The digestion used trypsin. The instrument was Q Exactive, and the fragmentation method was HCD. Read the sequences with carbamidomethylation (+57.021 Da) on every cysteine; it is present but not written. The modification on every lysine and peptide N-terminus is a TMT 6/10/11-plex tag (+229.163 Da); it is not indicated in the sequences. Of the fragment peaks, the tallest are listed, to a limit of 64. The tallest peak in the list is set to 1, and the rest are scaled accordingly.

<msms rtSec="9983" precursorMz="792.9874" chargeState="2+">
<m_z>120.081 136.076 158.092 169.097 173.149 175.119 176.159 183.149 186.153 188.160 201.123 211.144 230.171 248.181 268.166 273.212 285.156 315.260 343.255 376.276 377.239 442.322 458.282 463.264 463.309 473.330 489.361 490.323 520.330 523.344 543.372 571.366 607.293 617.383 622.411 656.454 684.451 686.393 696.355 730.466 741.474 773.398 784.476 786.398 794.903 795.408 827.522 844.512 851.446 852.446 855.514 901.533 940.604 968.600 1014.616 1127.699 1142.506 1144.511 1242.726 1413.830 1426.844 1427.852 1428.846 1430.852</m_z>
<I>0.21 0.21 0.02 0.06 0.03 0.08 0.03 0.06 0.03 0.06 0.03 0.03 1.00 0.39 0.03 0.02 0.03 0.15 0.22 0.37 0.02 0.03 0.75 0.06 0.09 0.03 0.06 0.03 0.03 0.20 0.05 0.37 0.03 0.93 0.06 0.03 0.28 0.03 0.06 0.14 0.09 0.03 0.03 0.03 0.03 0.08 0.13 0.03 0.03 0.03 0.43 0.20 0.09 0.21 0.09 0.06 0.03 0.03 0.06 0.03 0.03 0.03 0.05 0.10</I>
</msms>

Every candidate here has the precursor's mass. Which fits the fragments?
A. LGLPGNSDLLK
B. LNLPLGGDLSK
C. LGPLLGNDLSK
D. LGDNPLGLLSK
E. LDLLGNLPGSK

Final answer: E, LDLLGNLPGSK. b and y ions matched in the spectrum: 4 for A, 4 for B, 4 for C, 4 for D and 17 for E.

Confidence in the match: very high, 99%
What each peak is: int(LP-CO) 183.149 | int(LP) 211.144 | cleaved tag 230.171 | int(LPG) 268.166 | int(LGN) 285.156 | a1 315.260 | b1 343.255 | y1 376.276 | b2 458.282 | y2 463.309 | y3 520.330 | a3 543.372 | b3 571.366 | y4 617.383 | a4 656.454 | b4 684.451 | y5 730.466 | b5 741.474 | precursor-NH3++ 784.476 | a6 827.522 | y6 844.512 | b6 855.514 | y7 901.533 | a7 940.604 | b7 968.600 | y8 1014.616 | y9 1127.699 | y10 1242.726